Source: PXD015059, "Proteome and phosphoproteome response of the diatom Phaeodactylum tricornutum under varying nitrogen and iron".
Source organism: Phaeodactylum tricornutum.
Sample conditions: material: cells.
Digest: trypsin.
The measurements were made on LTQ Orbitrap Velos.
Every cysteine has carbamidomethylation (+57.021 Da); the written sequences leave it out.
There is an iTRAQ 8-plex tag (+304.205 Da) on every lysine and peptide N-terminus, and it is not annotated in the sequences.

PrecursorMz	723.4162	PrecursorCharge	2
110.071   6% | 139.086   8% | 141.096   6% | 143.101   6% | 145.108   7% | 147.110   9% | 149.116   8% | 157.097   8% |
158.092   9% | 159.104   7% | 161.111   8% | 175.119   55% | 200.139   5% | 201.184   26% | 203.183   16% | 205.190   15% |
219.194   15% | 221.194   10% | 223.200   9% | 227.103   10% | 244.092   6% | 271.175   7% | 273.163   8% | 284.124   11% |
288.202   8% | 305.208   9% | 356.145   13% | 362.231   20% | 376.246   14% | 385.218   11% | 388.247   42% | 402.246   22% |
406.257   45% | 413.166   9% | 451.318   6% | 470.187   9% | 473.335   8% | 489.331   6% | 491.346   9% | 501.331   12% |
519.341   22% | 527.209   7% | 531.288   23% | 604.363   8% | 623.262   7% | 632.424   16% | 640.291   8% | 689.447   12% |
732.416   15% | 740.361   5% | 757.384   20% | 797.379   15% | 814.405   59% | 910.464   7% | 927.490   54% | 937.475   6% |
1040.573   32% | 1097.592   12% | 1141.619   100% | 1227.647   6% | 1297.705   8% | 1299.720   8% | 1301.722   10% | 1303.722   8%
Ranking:
1. TILGPEENIR - 99%
Molecular formula: C56[13C]7H108N17[15N]O20 | Theoretical neutral mass: 1444.8192 Da | Source protein: Mitochondrial processing peptidase (PTTT1_LOCUS9758, A0A8J9S0U3) | Position in protein: 184-193 | Species: Phaeodactylum tricornutum | Measured neutral mass: 1444.818 Da
Marked peaks: 158.09: y1-NH3, 175.12: y1, 227.10: int PE, 244.09: int EN, 271.18: y2-NH3, 284.12: int GPE, 288.20: y2, 356.15: int PEE, 385.22: y3-NH3, 402.25: y3, 406.26: b1, 413.17: int GPEE, 470.19: int PEEN, 491.35: a2, 501.33: b2-H2O, 519.34: b2, 531.29: y4, 632.42: b3, 689.45: b4, 740.36: y6-NH3, 757.38: y6, 797.38: y7-NH3, 814.41: y7, 910.46: y8-NH3, 927.49: y8, 1040.57: y9